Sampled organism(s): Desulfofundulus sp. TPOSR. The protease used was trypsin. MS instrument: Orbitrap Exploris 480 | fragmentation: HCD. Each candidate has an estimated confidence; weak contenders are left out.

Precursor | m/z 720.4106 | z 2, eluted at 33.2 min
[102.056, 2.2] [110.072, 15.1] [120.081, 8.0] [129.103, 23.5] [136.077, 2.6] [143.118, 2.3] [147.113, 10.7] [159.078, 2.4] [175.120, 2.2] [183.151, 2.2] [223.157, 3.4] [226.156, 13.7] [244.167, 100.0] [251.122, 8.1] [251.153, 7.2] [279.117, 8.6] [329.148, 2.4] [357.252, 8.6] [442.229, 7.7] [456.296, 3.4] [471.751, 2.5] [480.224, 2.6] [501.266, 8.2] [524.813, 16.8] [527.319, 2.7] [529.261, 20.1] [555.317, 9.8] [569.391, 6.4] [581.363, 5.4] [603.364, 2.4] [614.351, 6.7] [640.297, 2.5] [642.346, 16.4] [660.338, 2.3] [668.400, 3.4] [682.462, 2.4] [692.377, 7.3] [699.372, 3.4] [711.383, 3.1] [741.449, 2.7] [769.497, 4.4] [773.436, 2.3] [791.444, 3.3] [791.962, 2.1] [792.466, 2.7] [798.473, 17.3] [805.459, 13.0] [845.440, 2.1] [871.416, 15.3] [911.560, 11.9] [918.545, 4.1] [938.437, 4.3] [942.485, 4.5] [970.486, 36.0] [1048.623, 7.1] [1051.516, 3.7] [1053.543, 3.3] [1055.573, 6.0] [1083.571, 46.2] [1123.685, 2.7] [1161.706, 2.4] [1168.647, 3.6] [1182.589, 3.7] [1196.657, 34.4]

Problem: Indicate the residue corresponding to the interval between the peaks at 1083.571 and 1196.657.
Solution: That is a gap of 113.086, so it matches leucine or isoleucine (L/I) (residue mass 113.084).

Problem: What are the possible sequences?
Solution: {"MFLHLGGDVIIPK": "99%"}

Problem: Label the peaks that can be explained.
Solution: y1 at 147.11, y2 at 244.17, y3 at 357.25, y7 at 741.45, y8 at 798.47, y9 at 911.56, y10 at 1048.62, y10(2+) at 524.81, y11 at 1161.71, b2 at 279.12, b4 at 529.26, b5 at 642.35, b6 at 699.37, b8 at 871.42, b9 at 970.49, b10 at 1083.57, b11 at 1196.66, y1-H2O at 129.10, y2-H2O at 226.16, a2 at 251.12, a4 at 501.27, a5 at 614.35, a9 at 942.49, a10 at 1055.57, LH-CO internal at 223.16, LH internal at 251.15, GGDV internal at 329.15, H immonium at 110.07, F immonium at 120.08
Another precursor seems to contribute: RFVTVSTFDEITKTEPEKSLLVPLK, charge 4, m/z 720.15; its peaks: b5 at 603.36, b7 at 791.44, b9 at 1053.54, b10 at 1182.59